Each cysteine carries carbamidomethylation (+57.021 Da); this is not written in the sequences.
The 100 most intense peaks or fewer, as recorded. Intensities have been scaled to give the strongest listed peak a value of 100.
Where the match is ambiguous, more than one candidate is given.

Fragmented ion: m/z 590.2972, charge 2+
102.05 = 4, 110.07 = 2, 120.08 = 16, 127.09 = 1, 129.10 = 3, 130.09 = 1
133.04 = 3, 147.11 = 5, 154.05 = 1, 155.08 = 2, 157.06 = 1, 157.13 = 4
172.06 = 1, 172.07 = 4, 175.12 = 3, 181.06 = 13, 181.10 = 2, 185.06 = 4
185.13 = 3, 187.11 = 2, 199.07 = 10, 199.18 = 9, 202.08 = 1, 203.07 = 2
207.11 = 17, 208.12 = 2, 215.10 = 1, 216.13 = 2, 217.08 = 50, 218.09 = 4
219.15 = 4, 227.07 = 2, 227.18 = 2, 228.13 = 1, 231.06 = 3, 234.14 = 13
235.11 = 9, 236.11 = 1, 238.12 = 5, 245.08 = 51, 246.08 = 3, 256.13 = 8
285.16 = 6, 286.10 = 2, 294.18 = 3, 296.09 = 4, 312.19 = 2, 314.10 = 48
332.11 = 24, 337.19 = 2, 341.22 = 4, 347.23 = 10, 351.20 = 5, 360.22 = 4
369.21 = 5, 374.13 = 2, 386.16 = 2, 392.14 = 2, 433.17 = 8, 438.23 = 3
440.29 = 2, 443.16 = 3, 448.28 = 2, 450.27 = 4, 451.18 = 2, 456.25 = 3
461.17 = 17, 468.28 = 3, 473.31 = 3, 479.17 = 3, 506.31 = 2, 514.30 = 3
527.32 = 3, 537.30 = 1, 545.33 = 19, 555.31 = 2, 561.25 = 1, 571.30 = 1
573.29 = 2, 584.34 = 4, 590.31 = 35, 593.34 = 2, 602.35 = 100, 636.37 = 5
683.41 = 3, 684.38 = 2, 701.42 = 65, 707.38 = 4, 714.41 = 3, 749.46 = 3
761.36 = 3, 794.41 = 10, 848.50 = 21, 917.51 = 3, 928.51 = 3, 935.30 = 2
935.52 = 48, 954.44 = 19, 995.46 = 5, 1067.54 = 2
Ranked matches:
- DESFVGPTLSK 99%
Modifications: none | Share of listed intensity explained: 68% | Backbone bonds with an ion: 9 of 10 | Neutral mass: 1178.580 Da | Order taken from the database: D1-E2
What each peak is: imm(E) = 102.05, imm(F) = 120.08, int(GP-CO) = 127.09, y1-H2O = 129.10, y1-NH3 = 130.09, y1 = 147.11, int(GP) = 155.08, int(SF-CO) = 207.11, int(SF-CO) 13C = 208.12, y2-H2O = 216.13, a2 = 217.08, a2 13C = 218.09, b2-H2O = 227.07, y2 = 234.14, int(SF) = 235.11, int(SF) 13C = 236.11, int(GPT-H2O) = 238.12, b2 = 245.08, b2 13C = 246.08, int(GPT) = 256.13, int(PTL-H2O) = 294.18, int(PTL) = 312.19, b3-H2O = 314.10, b3 = 332.11, y3 = 347.23, int(GPTL) = 369.21, y4 = 448.28, a4 = 451.18, b4-H2O = 461.17, b4 = 479.17, y5-H2O = 527.32, y5 = 545.33, y6-H2O = 584.34, y6 = 602.35, y7-H2O = 683.41, y7 = 701.42, y9-H2O = 917.51, y9 = 935.52

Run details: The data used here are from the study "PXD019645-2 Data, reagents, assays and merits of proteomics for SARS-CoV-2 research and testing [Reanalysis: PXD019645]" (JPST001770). The sample was digested using trypsin. What were the spectra measured on? Orbitrap Fusion Lumos.